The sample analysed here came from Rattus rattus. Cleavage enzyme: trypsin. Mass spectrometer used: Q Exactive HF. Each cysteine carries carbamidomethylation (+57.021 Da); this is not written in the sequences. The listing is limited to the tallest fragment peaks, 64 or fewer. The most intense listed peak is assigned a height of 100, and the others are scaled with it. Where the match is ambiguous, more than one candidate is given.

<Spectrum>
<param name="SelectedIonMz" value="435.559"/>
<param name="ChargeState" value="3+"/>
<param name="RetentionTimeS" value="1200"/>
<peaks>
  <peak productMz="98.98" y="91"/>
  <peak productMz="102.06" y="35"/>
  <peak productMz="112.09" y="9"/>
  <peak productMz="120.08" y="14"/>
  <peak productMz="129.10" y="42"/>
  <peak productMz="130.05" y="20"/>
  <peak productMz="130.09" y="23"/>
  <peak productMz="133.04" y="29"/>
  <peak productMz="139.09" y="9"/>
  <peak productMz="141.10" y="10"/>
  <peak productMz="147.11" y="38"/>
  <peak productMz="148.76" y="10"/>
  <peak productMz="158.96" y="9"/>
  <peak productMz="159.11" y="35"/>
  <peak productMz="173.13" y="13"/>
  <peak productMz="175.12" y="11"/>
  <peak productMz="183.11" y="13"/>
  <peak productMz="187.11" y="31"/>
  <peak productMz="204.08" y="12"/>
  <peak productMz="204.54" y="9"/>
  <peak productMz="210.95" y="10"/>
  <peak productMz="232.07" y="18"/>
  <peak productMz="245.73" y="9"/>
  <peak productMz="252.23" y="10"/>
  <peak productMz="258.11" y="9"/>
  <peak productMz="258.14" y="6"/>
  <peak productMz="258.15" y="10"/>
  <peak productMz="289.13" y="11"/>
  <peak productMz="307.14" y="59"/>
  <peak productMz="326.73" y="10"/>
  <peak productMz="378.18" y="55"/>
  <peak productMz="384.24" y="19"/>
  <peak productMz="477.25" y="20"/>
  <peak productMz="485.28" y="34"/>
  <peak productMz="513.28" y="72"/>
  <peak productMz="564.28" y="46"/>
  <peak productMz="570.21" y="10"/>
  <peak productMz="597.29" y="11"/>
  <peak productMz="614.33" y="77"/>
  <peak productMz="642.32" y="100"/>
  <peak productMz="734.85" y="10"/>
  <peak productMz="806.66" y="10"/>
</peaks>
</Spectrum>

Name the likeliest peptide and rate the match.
{"RLGGEEVSVACK": "99%"}

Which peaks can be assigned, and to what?
imm. E 102.06; imm. R-17 112.09; y(1)-18 129.10; y(1)-17 130.09; imm. C(cam) 133.04; y(1) 147.11; internal-VS-28 159.11; internal-VS 187.11; internal-AC-28 204.08; internal-AC 232.07; y(2)-18 289.13; y(2) 307.14; y(3) 378.18; b(4) 384.24; y(4) 477.25; a(5) 485.28; b(5) 513.28; y(5) 564.28; a(6) 614.33; b(6) 642.32